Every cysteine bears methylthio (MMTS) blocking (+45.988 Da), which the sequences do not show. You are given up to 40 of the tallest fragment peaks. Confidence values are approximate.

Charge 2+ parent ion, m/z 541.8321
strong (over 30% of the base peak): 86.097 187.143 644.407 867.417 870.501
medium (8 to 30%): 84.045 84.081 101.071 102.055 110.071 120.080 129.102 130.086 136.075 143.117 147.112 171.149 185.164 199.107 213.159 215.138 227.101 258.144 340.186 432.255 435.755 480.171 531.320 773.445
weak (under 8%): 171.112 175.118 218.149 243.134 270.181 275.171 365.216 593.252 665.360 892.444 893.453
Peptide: LVPELVGLSR
Assignment confidence: secure
Mods: none
Matched intensity: 45%
Source protein: Sterol regulatory element-binding protein ECM22 (ECM22, Q05958)
Position in protein: 488-497
What each peak is: E-H2O immonium = 84.045, L/I immonium = 86.097, E immonium = 102.055, y1 = 175.118, a2 = 185.164, b2 = 213.159, internal-GLS = 258.144, internal-LVG = 270.181, internal-PEL = 340.186, y4 = 432.255, y8++ = 435.755, y5 = 531.320, y6 = 644.407, y7 = 773.445, y8 = 870.501

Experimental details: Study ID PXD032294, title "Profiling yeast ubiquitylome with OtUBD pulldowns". Sample: Saccharomyces cerevisiae. Enzymatic digestion was performed using trypsin. Mass spectrometer used: Q Exactive.